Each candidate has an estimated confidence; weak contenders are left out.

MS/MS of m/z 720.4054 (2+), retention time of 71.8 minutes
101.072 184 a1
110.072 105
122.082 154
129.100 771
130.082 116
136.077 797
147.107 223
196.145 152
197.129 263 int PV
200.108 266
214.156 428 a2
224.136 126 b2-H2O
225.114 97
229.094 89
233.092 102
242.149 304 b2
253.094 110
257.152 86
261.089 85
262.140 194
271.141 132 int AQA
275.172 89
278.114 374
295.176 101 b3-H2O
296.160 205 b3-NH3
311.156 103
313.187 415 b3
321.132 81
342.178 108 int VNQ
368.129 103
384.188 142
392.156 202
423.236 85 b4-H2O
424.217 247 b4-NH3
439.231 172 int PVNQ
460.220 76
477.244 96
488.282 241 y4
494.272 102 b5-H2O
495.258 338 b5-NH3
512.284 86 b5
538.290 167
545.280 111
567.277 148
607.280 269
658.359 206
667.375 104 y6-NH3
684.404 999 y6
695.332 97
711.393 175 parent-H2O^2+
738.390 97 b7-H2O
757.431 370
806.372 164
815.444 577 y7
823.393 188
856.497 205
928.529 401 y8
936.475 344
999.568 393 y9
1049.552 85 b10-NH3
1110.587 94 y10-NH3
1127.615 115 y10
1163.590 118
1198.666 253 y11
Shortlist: {"QLAQAIMPVNQVK": "99%"}
Molecular formula: C63H110N18O18S | Matched intensity: 49% | Bonds covered: 7 of 12 | From protein: GRIP domain-containing protein (GSPATT00038481001, A0CHW2) | Protein positions: 271-283 | Species: Paramecium tetraurelia | Neutral mass: 1438.796 Da | Cleavage: one end was not made by the enzyme

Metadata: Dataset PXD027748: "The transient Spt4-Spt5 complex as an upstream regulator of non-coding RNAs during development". The sample originates from Paramecium tetraurelia. The study examines the role of the Spt4-Spt5 elongation complex in germline non-coding transcription during meiosis in Paramecium tetraurelia. Cells expressing 3xFLAG-tagged Spt4mB or Spt5m, and control cells, were harvested at the start of the sexual cycle, and anti-FLAG pull-downs were analysed by mass spectrometry to identify interacting proteins. Protease: trypsin. The measurements were made on Q Exactive.